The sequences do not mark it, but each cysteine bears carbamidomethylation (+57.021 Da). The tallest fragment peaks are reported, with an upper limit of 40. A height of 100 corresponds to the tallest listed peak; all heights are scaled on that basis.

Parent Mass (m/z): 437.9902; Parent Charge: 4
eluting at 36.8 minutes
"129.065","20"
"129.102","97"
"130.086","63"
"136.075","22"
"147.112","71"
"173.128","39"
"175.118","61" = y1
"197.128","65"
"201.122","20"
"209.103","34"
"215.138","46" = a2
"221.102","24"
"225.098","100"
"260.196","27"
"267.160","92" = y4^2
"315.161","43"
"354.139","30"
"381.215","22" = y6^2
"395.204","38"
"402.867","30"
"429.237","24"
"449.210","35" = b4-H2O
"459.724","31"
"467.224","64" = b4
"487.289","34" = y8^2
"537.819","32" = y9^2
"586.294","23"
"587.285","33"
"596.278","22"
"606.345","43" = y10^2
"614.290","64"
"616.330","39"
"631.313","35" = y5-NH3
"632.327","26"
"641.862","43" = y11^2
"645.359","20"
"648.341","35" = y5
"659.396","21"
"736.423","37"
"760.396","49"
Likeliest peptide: EISHAHTVLIDTTRR
Assignment confidence: near certain
Molecular formula: C74H125N25O24 | Monoisotopic mass: 1747.9329 Da | Error: -0.7 ppm | Matched intensity: 33% | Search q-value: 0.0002 | Protein match: DNAJC5 (MEDL_24286, A0A8S3RV80) | Organism: Mytilus edulis | Order not fixed by the main ion series: E1-H4, V8-L9, T12-R14

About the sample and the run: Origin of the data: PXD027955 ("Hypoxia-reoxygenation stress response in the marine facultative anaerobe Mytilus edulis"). The sample material stems from Mytilus edulis. Experimental condition: material: digestive gland mitochondria; extract: phosphoprotein enrichment; treatment: hypoxia-reoxygenation (10 min anoxia, 15 min reoxygenation). Protease: trypsin. Measurements were performed with Q Exactive as the instrument.